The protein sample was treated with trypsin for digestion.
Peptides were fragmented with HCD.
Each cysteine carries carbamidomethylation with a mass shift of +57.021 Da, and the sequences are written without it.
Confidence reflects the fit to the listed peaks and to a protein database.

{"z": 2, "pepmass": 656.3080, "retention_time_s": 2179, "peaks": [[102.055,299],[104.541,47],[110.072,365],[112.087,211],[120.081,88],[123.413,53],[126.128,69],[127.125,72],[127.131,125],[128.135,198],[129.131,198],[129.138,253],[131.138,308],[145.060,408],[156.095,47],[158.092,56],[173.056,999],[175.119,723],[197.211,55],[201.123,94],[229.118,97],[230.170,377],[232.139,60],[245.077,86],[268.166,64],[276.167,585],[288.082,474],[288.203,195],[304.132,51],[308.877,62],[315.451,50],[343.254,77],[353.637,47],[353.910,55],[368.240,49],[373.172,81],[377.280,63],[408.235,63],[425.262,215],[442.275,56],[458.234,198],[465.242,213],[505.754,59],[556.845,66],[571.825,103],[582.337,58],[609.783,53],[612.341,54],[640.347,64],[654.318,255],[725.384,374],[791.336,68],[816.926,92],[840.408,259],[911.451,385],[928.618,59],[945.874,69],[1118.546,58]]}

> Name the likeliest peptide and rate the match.
[Carbamyl]-EDLADNWHIR (99%)

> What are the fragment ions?
m/z 102.055: E immonium
m/z 110.072: H immonium
m/z 112.087: R-NH3 immonium
m/z 145.060: a1
m/z 158.092: y1-NH3
m/z 173.056: b1
m/z 175.119: y1
m/z 201.123: internal DL-CO
m/z 229.118: internal DL
m/z 288.082: b2
m/z 288.203: y2
m/z 373.172: a3
m/z 408.235: y3-NH3
m/z 425.262: y3
m/z 725.384: y5
m/z 840.408: y6
m/z 911.451: y7

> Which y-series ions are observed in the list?
y1, y2, y3, y5, y6 and y7.

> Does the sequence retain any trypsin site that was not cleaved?
No missed cleavages.

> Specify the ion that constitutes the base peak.
The signal at m/z 173.056 is annotated b1: the first residue (E), charge 1+.

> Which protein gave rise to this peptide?
Chitobiosyldiphosphodolichol beta-mannosyltransferase (ALG1, Q9BT22), residues 201 to 210.